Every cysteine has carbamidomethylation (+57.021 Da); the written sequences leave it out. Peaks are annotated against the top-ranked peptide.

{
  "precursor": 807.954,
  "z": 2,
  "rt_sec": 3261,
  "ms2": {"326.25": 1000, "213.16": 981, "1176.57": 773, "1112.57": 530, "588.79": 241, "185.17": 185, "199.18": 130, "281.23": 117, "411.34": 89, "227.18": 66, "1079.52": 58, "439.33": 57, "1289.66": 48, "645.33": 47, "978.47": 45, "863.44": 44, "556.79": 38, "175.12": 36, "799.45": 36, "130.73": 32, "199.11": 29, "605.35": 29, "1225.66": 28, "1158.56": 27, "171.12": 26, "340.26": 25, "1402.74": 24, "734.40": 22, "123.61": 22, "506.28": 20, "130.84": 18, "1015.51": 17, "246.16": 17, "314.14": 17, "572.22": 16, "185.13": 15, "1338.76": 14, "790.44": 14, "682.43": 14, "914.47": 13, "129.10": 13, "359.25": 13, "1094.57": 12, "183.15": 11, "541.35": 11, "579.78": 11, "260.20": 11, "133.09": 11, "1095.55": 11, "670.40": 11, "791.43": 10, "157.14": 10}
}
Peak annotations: 175.12 y1; 246.16 y2; 359.25 y3; 506.28 y4; 605.35 y5; 734.40 y6; 863.44 y7; 978.47 y8; 1079.52 y9; 1176.57 y10; 588.79 y10^2; 1289.66 y11; 645.33 y11^2; 1402.74 y12; 213.16 b2; 326.25 b3; 439.33 b4; 541.35 y5-64; 670.40 y6-64; 914.47 y8-64; 1015.51 y9-64; 1112.57 y10-64; 1158.56 y10-18; 556.79 y10-64^2; 579.78 y10-18^2; 1225.66 y11-64; 185.17 a2; 411.34 a4; 799.45 parent-17^2; 157.14 int. IA-28; 171.12 int. PT-28; 185.13 int. IA; 199.11 int. PT; 199.18 int. LL-28; 227.18 int. LL; 314.14 int. PTD; 340.26 int. LLI
Top hit: VLLIPTDEEVM[Oxidation]IAR, probability 99%
Molecular formula: C71H123N17O23S
Bond coverage: 12 of 13
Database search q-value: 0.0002
Precursor neutral mass: 1613.893 Da
Order not shown by the fragments: V1-L2

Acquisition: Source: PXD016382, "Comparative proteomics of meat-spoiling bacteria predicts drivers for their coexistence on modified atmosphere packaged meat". Recorded for this sample: material: bacterial cells; medium: meat simulation medium; time: exponential growth phase. The protein sample was treated with trypsin for digestion. Which instrument and fragmentation? Q Exactive HF-X and HCD.